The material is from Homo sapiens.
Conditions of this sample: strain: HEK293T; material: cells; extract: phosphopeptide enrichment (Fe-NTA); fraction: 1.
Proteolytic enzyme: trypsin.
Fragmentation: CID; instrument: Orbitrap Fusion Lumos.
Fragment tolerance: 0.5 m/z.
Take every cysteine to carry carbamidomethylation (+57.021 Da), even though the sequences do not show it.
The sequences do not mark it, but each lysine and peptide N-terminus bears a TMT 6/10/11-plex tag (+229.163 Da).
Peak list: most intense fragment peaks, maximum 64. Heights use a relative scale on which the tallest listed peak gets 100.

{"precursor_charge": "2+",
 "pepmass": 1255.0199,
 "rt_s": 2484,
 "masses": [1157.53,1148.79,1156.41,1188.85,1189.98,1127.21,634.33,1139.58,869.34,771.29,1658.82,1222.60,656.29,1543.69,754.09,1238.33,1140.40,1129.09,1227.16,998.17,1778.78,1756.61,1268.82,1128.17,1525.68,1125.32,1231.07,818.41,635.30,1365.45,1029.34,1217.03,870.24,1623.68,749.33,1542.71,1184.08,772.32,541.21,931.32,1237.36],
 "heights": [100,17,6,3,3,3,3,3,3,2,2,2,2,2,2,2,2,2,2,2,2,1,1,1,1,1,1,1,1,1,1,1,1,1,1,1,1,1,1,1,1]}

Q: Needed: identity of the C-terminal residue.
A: Lysine, K.

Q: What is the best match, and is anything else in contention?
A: QNS(ph)DDEEQPQLS(ph)DEEK
ID confidence: almost certain
Runners-up: -

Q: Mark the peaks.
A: {"y7": 1157.53, "y8-H3PO4": 1156.41, "b7": 1127.21, "y3": 634.33, "y7-H2O": 1139.58, "b5": 869.34, "b5-H3PO4": 771.29, "b4-H3PO4": 656.29, "b7 13C": 1128.17, "y3 13C": 635.30, "b5 13C": 870.24, "y4": 749.33, "y11-H3PO4": 1542.71, "b5-H3PO4 13C": 772.32, "b3-H3PO4": 541.21, "y6-H3PO4": 931.32}

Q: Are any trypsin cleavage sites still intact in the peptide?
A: No missed sites.

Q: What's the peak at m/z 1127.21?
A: m/z 1127.21 corresponds to b7, i.e. the first 7 residues (QNSDDEE), charge 1+.

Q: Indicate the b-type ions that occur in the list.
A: b5 and b7.